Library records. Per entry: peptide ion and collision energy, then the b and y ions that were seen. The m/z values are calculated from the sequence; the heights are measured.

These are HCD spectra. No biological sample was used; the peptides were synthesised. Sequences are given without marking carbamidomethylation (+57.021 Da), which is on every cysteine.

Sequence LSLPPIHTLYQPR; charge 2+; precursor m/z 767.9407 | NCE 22
{272.172, 3} "y2"; {611.341, 100} "y10++"; {621.397, 3} "b6"; {667.883, 13} "y11++"; {676.378, 1} "y5";
{711.399, 3} "y12++"; {758.456, 2} "b7"; {777.425, 4} "y6"; {914.484, 4} "y7"; {1124.621, 5} "y9";
{1221.674, 7} "y10"; {1263.710, 1} "b11"

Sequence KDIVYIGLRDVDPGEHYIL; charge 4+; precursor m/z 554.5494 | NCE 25
{132.102, 43} "y1"; {244.129, 2} "b2"; {245.186, 3} "y2"; {357.213, 2} "b3"; {366.718, 2} "b6++";
{414.716, 30} "y7++"; {456.282, 9} "b4"; {545.308, 3} "y4"; {587.335, 3} "b10++"; {603.316, 24} "b16+++";
{619.345, 32} "b5"; {636.869, 5} "b11++"; {657.328, 6} "y11++"; {657.671, 78} "b17+++"; {674.351, 2} "y5";
{694.383, 68} "b12++"; {695.365, 100} "b18+++"; {696.365, 14} "y18+++"; {713.870, 2} "y12++"; {731.372, 5} "y6";
{742.381, 22} "y13++"; {798.923, 3} "y14++"; {828.425, 12} "y7"; {835.941, 4} "b15++"; {904.471, 3} "b16++";
{986.002, 2} "b17++"

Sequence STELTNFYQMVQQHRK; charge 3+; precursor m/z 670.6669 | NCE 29
{147.113, 16} "y1"; {189.087, 30} "b2"; {303.214, 5} "y2"; {318.130, 21} "b3"; {440.273, 10} "y3";
{463.753, 5} "y7++"; {527.782, 7} "y8++"; {532.261, 5} "b5"; {568.331, 9} "y4"; {609.314, 23} "y9++";
{682.848, 23} "y10++"; {696.390, 17} "y5"; {739.870, 38} "y11++"; {790.394, 100} "y12++"; {795.458, 11} "y6";
{846.936, 63} "y13++"; {911.457, 55} "y14++"; {926.499, 20} "y7"; {956.436, 4} "b8"; {1054.557, 16} "y8";
{1217.621, 11} "y9"

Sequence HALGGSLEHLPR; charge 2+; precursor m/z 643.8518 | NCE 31
{175.119, 9} "y1"; {209.103, 100} "b2"; {272.172, 14} "y2"; {322.187, 16} "b3"; {385.256, 4} "y3";
{436.230, 3} "b5"; {451.728, 2} "b9++"; {522.315, 14} "y4"; {539.804, 6} "y10++"; {575.322, 11} "y11++";
{651.357, 7} "y5"; {764.441, 4} "y6"; {765.389, 4} "b8"; {851.473, 3} "y7"; {902.448, 6} "b9";
{908.495, 12} "y8"; {965.516, 61} "y9"; {1078.600, 100} "y10"; {1149.637, 33} "y11"